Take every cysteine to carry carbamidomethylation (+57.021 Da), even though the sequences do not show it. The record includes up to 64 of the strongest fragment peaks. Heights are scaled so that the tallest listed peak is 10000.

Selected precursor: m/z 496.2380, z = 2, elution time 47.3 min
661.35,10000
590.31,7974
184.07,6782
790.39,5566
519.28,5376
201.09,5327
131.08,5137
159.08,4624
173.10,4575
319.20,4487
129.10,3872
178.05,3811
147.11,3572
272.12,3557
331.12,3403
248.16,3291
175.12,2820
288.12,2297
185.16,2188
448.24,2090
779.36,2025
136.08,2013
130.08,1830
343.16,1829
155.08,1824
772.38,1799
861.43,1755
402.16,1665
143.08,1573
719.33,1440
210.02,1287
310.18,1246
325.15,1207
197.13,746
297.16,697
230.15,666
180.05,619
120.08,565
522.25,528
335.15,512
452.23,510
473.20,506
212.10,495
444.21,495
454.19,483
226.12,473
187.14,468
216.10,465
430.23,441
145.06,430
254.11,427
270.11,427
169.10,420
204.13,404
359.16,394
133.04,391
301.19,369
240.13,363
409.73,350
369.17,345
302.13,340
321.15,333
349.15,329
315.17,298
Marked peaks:
661.35  y7
590.31  y6
184.07  b2-H2O
790.39  y8
519.28  y5
201.09  AE internal
319.20  y3
129.10  y1-H2O
147.11  y1
272.12  AEA internal
331.12  b3
248.16  y2
448.24  y4
130.08  y1-NH3
343.16  AEAA internal
772.38  y8-H2O
861.43  y9
402.16  b4
143.08  AA internal
230.15  y2-H2O
473.20  b5
430.23  y4-H2O
254.11  AEA-H2O internal
302.13  EAT internal
First choice: [Carbamyl]-SAEAAAEATK (fairly confident)
Modified residues: carbamylation on the N-terminus
Elemental formula: C39H66N12O18
Calculated mass: 990.4618 Da
Precursor mass error: -0.4 ppm
Intensity explained: 62%
Backbone bonds with an ion: 9 of 9
Protein's organism: Homo sapiens
Observed mass: 990.461 Da
Order not shown by the fragments: none

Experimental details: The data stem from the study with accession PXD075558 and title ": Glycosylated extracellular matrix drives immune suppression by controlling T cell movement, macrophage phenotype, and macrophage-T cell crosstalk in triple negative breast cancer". Organism(s): Homo sapiens. For digestion, trypsin was used. Acquisition was done on Q Exactive.